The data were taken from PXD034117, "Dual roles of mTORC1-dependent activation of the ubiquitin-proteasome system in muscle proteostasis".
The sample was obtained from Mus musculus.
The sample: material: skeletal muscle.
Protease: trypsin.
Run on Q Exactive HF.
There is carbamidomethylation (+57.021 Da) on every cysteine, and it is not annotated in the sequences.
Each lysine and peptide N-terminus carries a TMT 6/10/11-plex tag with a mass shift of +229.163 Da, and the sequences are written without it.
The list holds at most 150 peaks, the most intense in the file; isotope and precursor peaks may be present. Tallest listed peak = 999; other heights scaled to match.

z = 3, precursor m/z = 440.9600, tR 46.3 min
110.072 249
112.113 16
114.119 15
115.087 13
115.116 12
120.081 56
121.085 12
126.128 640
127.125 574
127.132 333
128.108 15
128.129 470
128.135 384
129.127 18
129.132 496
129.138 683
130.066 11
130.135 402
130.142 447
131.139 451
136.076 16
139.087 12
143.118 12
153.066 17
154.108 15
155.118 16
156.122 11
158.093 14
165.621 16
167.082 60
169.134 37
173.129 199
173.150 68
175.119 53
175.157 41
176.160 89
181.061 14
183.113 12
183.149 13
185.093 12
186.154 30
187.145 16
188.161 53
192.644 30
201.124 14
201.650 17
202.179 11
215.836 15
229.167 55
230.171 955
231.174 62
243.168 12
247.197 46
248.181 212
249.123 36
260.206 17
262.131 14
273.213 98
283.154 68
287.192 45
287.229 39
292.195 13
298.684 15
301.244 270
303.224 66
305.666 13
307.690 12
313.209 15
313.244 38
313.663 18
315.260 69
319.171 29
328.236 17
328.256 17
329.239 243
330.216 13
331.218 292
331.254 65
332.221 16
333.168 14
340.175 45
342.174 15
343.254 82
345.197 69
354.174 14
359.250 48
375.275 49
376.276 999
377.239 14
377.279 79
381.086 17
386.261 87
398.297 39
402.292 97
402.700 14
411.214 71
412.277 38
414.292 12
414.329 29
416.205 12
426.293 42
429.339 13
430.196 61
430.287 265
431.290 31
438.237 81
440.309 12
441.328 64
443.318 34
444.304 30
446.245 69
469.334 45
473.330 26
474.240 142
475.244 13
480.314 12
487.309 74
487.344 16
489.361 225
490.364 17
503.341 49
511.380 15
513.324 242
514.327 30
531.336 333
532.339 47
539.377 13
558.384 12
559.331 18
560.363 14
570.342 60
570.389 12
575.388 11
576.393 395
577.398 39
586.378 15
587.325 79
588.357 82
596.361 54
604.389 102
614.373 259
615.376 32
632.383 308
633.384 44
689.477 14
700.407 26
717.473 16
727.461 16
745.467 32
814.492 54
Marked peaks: 376.276 = y1, 489.361 = y2, 576.393 = y3, 689.477 = y4, 331.218 = b1, 430.287 = b2, 531.336 = b3, 632.383 = b4, 745.467 = b5, 359.250 = y1-17, 558.384 = y3-18, 487.309 = y7-17^2, 412.277 = b2-18, 513.324 = b3-18, 614.373 = b4-18, 727.461 = b5-18, 814.492 = b6-18, 303.224 = a1, 402.292 = a2, 503.341 = a3, 604.389 = a4, 717.473 = a5, 173.129 = internal VT-28, 183.113 = internal VT-18, 201.124 = internal VT, 230.171 = whole tag, 126.128 = tag reporter, 127.125 = tag reporter, 127.132 = tag reporter, 128.129 = tag reporter, 128.135 = tag reporter, 129.127 = tag reporter, 129.132 = tag reporter, 129.138 = tag reporter, 130.135 = tag reporter, 130.142 = tag reporter, 131.139 = tag reporter, 231.174 = whole tag M+1, 332.221 = b1 M+1, 377.279 = y1 M+1, 431.290 = b2 M+1, 490.364 = y2 M+1, 514.327 = b3-18 M+1, 532.339 = b3 M+1, 577.398 = y3 M+1, 615.376 = b4-18 M+1, 633.384 = b4 M+1
Proposed peptide: TVTTLSIK - 0.90
Modified residues: only the fixed ones
Formula: C54[13C]8H111N11[15N]2O17
Theoretical neutral mass: 1319.8430 Da
Error: +11.5 ppm
Share of listed intensity explained: 71%
Bond coverage: 7 of 7
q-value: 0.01
Protein: Titin (Ttn, A2ASS6)
Location: 27237-27244
Taxon: Mus musculus
Measured neutral mass: 1319.858 Da